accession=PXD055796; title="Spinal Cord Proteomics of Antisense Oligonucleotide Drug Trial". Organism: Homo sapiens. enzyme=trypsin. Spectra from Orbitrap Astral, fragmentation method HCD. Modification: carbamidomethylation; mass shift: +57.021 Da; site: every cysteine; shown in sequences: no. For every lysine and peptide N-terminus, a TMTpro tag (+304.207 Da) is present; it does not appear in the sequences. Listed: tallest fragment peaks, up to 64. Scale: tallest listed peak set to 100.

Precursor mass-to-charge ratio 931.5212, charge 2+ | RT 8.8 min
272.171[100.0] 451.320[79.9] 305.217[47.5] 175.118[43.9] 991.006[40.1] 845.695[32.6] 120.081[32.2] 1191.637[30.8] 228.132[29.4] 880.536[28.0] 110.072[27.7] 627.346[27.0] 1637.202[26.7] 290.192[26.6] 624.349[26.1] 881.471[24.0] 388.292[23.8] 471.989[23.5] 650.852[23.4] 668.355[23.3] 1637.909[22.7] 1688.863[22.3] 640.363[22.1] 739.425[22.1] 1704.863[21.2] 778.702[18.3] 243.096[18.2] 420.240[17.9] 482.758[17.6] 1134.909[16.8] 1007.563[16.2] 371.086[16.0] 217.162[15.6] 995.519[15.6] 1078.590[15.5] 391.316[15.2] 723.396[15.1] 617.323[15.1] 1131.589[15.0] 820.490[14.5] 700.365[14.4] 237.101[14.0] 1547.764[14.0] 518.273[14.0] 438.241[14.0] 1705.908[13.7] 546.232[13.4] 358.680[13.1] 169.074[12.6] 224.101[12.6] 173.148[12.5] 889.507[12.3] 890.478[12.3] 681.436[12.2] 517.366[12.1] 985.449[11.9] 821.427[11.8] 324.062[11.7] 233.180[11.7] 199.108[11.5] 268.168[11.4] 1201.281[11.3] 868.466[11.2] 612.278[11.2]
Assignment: DFTVNTVAGAMK (strong)
PTMs: only the fixed ones | Precursor error: +0.7 ppm | Bonds covered: 5 of 11 | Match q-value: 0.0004
Ions assigned:
272.171[100.0] [?] 451.320[79.9] [y_1] 305.217[47.5] [cleaved tag] 175.118[43.9] [?] 991.006[40.1] [?] 845.695[32.6] [?] 120.081[32.2] [immonium F] 1191.637[30.8] [b_9-H2O] 228.132[29.4] [?] 880.536[28.0] [y_6] 110.072[27.7] [?] 627.346[27.0] [?] 1637.202[26.7] [?] 290.192[26.6] [?] 624.349[26.1] [?] 881.471[24.0] [b_5] 388.292[23.8] [?] 471.989[23.5] [?] 650.852[23.4] [?] 668.355[23.3] [b_3] 1637.909[22.7] [?] 1688.863[22.3] [?] 640.363[22.1] [a_3] 739.425[22.1] [?] 1704.863[21.2] [?] 778.702[18.3] [?] 243.096[18.2] [?] 420.240[17.9] [b_1] 482.758[17.6] [?] 1134.909[16.8] [?] 1007.563[16.2] [?] 371.086[16.0] [?] 217.162[15.6] [?] 995.519[15.6] [?] 1078.590[15.5] [y_8-NH3] 391.316[15.2] [?] 723.396[15.1] [?] 617.323[15.1] [?] 1131.589[15.0] [?] 820.490[14.5] [?] 700.365[14.4] [?] 237.101[14.0] [?] 1547.764[14.0] [?] 518.273[14.0] [?] 438.241[14.0] [?] 1705.908[13.7] [?] 546.232[13.4] [?] 358.680[13.1] [?] 169.074[12.6] [?] 224.101[12.6] [?] 173.148[12.5] [?] 889.507[12.3] [?] 890.478[12.3] [?] 681.436[12.2] [?] 517.366[12.1] [?] 985.449[11.9] [?] 821.427[11.8] [?] 324.062[11.7] [?] 233.180[11.7] [?] 199.108[11.5] [?] 268.168[11.4] [?] 1201.281[11.3] [?] 868.466[11.2] [?] 612.278[11.2] [?]